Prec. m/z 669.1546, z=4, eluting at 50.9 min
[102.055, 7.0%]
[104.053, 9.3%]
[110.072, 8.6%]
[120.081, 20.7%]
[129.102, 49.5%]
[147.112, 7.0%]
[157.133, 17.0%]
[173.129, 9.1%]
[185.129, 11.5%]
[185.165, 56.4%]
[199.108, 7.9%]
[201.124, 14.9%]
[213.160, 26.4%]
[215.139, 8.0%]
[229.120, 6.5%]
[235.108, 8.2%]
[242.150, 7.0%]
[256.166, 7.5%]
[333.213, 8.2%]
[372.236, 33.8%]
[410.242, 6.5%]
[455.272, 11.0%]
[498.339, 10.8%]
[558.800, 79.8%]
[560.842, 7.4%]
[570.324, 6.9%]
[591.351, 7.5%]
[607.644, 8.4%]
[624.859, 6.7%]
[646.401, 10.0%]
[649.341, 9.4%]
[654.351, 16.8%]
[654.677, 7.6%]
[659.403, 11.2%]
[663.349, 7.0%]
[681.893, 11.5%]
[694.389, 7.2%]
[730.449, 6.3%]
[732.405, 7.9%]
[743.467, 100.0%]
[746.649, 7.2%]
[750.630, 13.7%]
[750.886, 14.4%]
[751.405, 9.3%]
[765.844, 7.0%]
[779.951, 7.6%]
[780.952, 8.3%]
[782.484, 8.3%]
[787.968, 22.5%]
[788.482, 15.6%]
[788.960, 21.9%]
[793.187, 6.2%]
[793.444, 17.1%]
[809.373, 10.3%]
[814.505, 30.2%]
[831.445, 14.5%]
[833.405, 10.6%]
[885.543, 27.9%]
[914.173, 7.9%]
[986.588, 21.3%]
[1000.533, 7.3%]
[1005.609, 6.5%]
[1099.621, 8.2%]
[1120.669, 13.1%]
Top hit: VIAGNPQLLVKLAAADITAAPTVLSVK
Conf.: high
Modifications: none
Elemental formula: C122H213N31O35
Theoretical neutral mass: 2672.5840 Da
Share of listed intensity explained: 43%
Backbone bonds with an ion: 10 of 26
From protein: Glycoside hydrolase family 31 (Amuc_1008, B2UQU9)
Position in protein: 817-843
Taxon: Akkermansia muciniphila
Annotated peaks:
129.10 → y1-H2O
147.11 → y1
185.17 → a2
213.16 → b2
215.14 → y4-NH3²⁺
242.15 → internal-IAG
256.17 → internal-LAA
333.21 → y3
372.24 → y7²⁺
663.35 → b7-NH3
730.45 → b15²⁺
743.47 → y7
787.97 → b16²⁺
814.51 → y8
885.54 → y9
986.59 → y10
1005.61 → b10

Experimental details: The analysed material came from Akkermansia muciniphila ATCC BAA-835. Recorded for this sample: strain: MucT (ATCC BAA-835); material: cells; medium: basal medium; treatment: vehicle control; time: 12 h. Cleavage enzyme: trypsin. Instrument used: Orbitrap Exploris 480. Fragmentation used: HCD.